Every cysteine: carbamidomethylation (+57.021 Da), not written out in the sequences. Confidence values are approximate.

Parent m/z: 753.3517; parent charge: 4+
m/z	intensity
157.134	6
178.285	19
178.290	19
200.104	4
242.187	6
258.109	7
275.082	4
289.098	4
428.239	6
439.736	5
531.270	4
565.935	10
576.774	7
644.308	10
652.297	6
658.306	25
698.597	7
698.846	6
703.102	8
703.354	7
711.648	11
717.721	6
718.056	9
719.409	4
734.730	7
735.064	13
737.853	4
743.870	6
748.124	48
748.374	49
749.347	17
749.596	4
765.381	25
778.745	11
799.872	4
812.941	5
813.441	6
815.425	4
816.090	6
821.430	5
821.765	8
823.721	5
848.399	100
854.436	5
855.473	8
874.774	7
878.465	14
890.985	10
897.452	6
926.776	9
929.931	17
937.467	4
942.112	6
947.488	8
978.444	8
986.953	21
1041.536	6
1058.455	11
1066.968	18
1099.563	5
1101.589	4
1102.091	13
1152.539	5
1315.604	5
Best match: SGKYDTIICNYPN(-nh3)GDMVGHTGVMEAAVK (confidence 35%)
Ion assignments:
1099.563: y11+
799.872: y16++
848.399: y17++
565.935: y17+++
929.931: y18++
986.953: y19++
1066.968: y20++
711.648: y20+++
749.347: y21+++
652.297: b6+
765.381: b7+
878.465: b8+
439.736: b8++
1152.539: b10+
576.774: b10++
1315.604: b11+
658.306: b11++
978.444: y19-NH3++
1058.455: y20-NH3++
275.082: int(CN)

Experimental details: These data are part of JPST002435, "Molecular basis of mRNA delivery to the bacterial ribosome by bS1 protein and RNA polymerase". Origin (species): Escherichia coli. The sample: fraction: peptide SEC fraction 7. enzyme=trypsin. MS instrument: Orbitrap Fusion Lumos | fragmentation: HCD.